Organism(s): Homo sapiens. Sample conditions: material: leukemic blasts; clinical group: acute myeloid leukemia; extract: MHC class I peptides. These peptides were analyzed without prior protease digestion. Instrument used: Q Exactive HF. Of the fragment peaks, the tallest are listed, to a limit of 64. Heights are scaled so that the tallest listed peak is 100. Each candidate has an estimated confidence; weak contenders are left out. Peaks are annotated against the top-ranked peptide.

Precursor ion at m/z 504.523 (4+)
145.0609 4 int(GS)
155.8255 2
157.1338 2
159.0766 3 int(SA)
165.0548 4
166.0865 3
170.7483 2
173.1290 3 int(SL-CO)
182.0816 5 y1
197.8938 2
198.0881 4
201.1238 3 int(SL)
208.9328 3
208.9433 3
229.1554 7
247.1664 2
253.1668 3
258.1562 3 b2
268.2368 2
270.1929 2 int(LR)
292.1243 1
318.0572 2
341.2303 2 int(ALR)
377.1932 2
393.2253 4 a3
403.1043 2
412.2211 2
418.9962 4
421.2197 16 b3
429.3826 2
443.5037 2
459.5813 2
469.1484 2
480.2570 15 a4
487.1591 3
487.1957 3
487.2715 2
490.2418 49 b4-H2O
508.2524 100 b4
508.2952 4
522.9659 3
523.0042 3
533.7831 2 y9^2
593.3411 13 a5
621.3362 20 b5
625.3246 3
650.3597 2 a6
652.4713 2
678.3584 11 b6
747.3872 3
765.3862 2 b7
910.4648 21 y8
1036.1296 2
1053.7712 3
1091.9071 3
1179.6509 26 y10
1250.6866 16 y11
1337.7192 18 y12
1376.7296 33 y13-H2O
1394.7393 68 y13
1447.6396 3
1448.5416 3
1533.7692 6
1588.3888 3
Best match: RTYSLGSALRPSTSRSLY
Estimated confidence: secure
Not ruled out: nothing close
Modifications: none
Chemical formula: C87H143N27O28
Monoisotopic mass: 2014.0596 Da
Intensity explained: 80%
Backbone bonds with an ion: 10 of 17
Source protein: Vimentin (VIM, P08670)
Organism: Homo sapiens
Observed mass: 2014.063 Da